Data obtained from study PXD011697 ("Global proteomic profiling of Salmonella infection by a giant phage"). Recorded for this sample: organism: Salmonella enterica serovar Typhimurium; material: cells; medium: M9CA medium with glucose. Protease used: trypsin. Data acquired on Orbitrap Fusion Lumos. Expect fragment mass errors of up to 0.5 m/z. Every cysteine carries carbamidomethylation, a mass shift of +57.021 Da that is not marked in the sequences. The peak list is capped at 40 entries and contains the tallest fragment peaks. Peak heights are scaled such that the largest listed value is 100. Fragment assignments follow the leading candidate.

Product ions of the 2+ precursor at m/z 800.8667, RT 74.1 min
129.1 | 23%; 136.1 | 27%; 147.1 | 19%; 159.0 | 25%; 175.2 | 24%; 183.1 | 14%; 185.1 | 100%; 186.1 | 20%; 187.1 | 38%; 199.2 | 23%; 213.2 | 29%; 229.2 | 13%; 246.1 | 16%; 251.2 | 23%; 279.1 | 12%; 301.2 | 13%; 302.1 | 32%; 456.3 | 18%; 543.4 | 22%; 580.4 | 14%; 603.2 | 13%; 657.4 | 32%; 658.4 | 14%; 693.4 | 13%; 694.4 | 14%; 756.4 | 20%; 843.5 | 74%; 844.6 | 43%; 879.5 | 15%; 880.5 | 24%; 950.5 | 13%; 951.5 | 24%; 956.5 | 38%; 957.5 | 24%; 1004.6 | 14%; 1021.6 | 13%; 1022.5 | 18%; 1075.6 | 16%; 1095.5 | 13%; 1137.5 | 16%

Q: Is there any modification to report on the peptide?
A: Nope.

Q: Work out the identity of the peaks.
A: y1 +K at 147.1, y2 +V at 246.1, y6 at 693.4, y7 +W at 879.5, y8 +A at 950.5, y9 +A at 1021.6, b2 +GE at 187.1, b3 +D at 302.1, b5 +YD at 580.4, b9 at 1022.5, y1-H2O at 129.1, y2-NH3 at 229.2, y9-NH3 or b9-H2O at 1004.6, imm(Y) at 136.1

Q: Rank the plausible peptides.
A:
- GEDYDAAWNSFVVK | near certain

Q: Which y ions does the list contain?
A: y1, y2, y6, y7, y8 and y9.

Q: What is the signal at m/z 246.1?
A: The ion observed at m/z 246.1 is y2. It represents the last 2 residues (VK), charge 1+.